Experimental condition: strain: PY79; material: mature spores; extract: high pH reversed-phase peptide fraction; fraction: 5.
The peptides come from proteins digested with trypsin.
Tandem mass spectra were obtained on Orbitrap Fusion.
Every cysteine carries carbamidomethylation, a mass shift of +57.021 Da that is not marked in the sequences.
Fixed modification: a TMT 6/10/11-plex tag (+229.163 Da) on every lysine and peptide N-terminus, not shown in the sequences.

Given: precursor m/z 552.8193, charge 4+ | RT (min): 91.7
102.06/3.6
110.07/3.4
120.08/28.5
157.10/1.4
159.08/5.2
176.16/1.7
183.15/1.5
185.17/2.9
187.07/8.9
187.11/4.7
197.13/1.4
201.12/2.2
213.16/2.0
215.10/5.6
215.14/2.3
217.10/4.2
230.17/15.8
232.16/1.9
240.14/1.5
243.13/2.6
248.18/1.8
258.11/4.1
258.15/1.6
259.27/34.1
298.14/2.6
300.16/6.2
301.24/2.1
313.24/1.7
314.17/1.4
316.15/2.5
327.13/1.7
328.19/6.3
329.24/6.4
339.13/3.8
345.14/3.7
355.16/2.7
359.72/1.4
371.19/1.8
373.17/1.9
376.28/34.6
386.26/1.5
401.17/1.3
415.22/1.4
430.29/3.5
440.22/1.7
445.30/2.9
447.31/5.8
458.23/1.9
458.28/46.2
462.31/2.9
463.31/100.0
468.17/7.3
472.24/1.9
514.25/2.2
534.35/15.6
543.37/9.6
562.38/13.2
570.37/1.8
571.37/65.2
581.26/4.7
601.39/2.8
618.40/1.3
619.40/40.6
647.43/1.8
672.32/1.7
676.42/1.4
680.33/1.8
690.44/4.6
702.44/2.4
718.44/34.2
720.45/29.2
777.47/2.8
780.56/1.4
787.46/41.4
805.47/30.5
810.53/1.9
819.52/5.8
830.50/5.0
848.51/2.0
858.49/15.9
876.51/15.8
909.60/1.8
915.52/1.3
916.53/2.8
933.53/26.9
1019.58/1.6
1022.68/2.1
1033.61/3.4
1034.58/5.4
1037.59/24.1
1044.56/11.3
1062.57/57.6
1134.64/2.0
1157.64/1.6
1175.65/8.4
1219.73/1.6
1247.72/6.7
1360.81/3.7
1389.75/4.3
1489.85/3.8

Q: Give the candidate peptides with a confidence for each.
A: VEIFSAGEIVDVTGVSK (0.99)

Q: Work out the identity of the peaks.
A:
* 376.28 = y1+
* 463.31 = y2+
* 232.16 = y2++
* 562.38 = y3+
* 619.40 = y4+
* 720.45 = y5+
* 819.52 = y6+
* 1033.61 = y8+
* 329.24 = b1+
* 458.28 = b2+
* 571.37 = b3+
* 718.44 = b4+
* 805.47 = b5+
* 876.51 = b6+
* 933.53 = b7+
* 1062.57 = b8+
* 1175.65 = b9+
* 1389.75 = b11+
* 445.30 = y2-H2O+
* 601.39 = y4-H2O+
* 702.44 = y5-H2O+
* 916.53 = y7-H2O+
* 787.46 = b5-H2O+
* 858.49 = b6-H2O+
* 915.52 = b7-H2O+
* 1044.56 = b8-H2O+
* 1157.64 = b9-H2O+
* 301.24 = a1+
* 430.29 = a2+
* 543.37 = a3+
* 690.44 = a4+
* 777.47 = a5+
* 848.51 = a6+
* 1034.58 = a8+
* 157.10 = internal GV
* 159.08 = internal SA
* 185.17 = internal IV-CO
* 187.07 = internal GE
* 187.11 = internal VS
* 201.12 = internal VT
* 213.16 = internal IV
* 215.10 = internal VD
* 215.14 = internal EI-CO
* 240.14 = internal VTG-H2O
* 243.13 = internal EI
* 258.11 = internal AGE
* 258.15 = internal VTG
* 298.14 = internal DVT-H2O
* 300.16 = internal GEI
* 314.17 = internal VDV
* 316.15 = internal DVT
* 328.19 = internal IVD
* 345.14 = internal SAGE
* 371.19 = internal AGEI
* 373.17 = internal DVTG
* 415.22 = internal VDVT
* 102.06 = immonium E
* 120.08 = immonium F
* 230.17 = tag ion

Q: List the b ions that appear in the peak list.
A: b1, b2, b3, b4, b5, b6, b7, b8, b9 and b11.

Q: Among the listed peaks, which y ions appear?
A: y1, y2, y3, y4, y5, y6 and y8.

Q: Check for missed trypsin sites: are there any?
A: None were missed.